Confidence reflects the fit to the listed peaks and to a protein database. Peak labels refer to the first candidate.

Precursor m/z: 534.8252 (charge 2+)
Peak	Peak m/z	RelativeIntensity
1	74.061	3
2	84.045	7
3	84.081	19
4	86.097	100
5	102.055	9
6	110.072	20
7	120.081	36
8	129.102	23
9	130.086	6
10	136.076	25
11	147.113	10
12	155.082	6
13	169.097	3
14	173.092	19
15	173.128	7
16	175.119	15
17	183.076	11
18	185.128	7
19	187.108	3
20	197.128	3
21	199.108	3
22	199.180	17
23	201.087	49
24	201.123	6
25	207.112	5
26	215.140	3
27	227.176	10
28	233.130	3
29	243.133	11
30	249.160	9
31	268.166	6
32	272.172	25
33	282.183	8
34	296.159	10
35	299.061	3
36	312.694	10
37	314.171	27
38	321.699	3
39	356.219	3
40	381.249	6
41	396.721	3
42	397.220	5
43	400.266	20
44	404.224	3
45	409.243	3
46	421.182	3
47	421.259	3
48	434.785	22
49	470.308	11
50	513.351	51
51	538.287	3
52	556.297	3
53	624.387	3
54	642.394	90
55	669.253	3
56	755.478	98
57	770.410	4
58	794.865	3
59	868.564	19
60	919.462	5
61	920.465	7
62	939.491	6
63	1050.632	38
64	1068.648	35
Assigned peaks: {"y1": 175.12, "y2": 272.17, "y3": 400.27, "y4": 513.35, "y5": 642.39, "y5++": 321.70, "y6": 755.48, "y7": 868.56, "y7++": 434.79, "y8++": 470.31, "b2": 201.09, "b3": 314.17, "b5": 556.30, "y5-H2O": 624.39, "y5-H2O++": 312.69, "b2-H2O": 183.08, "b3-H2O": 296.16, "b4-H2O": 409.24, "b5-H2O": 538.29, "a1": 102.06, "a2": 173.09, "precursor": 1068.65, "AL internal": 185.13, "LL-CO internal": 199.18, "LE-CO internal": 215.14, "LL internal": 227.18, "LE internal": 243.13, "LLE internal": 356.22, "imm E-H2O": 84.05, "imm K-NH3": 84.08, "imm L/I": 86.10}
Leading candidate: EALLEIKPR
Posterior probability: 0.99
Runners-up: none
PTMs: none
Elemental formula: C48H85N13O14
Calculated monoisotopic mass: 1067.6339 Da
Bond coverage: 8 of 8
Protein's organism: Sordaria macrospora
Neutral mass: 1067.636 Da
Residues whose order the peaks leave open: none

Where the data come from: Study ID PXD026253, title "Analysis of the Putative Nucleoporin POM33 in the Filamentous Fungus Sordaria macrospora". Source organism: Sordaria macrospora. The sample: material: mycelium; medium: biomalt maize medium (BMM), liquid; time: 3 days growth; extract: anti-TagRFP-T pulldown, in-gel tryptic digest. Digestion: trypsin. Spectra were acquired on Q Exactive HF. Fragment peaks have been charge-reduced to 1+ wherever their charge could be determined.